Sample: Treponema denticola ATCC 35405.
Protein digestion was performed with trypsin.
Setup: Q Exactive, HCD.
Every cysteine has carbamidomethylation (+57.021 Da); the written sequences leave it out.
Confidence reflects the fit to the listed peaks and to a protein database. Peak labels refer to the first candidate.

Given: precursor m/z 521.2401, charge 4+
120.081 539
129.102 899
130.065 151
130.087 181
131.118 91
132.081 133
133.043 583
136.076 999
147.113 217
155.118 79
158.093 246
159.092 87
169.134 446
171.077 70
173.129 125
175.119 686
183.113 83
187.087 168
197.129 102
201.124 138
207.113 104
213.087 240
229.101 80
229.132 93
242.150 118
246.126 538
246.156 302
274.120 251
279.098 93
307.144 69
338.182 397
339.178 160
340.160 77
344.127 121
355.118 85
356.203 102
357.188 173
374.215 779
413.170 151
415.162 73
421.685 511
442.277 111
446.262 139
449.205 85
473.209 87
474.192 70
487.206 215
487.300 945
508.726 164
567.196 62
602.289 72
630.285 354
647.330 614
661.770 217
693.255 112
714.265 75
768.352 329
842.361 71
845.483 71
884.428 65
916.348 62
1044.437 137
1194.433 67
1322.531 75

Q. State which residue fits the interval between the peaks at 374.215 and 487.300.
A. For a gap of 113.085, the match is leucine or isoleucine (L/I), with residue mass 113.084.

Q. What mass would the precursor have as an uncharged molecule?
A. M = (m/z − 1.00728) × 4 = 2080.931 Da.

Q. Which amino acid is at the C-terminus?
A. Arginine, i.e. R.

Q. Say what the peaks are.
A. 175.12 (y1+ +R); 246.16 (y2+ +A); 374.22 (y3+ +Q); 487.30 (y4+ +I); 647.33 (y5+ +C); 630.29 (b5+); 842.36 (b7+ +PD); 421.69 (b7++); 487.21 (b8++ +M); 1044.44 (b9+ +A); 1322.53 (b11+ +YD); 661.77 (b11++); 158.09 (y1-NH3+); 229.13 (y2-NH3+); 356.20 (y3-H2O+); 357.19 (y3-NH3+); 413.17 (b7-NH3++); 602.29 (a5+); 213.09 (int PD); 242.15 (int IQ); 246.13 (int LC-CO); 274.12 (int LC); 279.10 (int YD); 344.13 (int PDM); 355.12 (int GCH); 415.16 (int PDMA); 693.26 (int PDMAYD); 120.08 (F immonium); 133.04 (C(cam) immonium); 136.08 (Y immonium)

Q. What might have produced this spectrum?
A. KFGCHPDMAYDLCIQAR
Probability: 0.99
Runners-up: -

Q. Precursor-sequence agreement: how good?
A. The error is +1.5 ppm, given a calculated m/z of 521.2393.

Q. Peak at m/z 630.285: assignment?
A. The peak at m/z 630.285 belongs to b5+, i.e. the first 5 residues (KFGCH), charge 1+.

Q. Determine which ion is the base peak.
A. m/z 136.076 is labelled Y immonium, which refers to the immonium ion of tyrosine.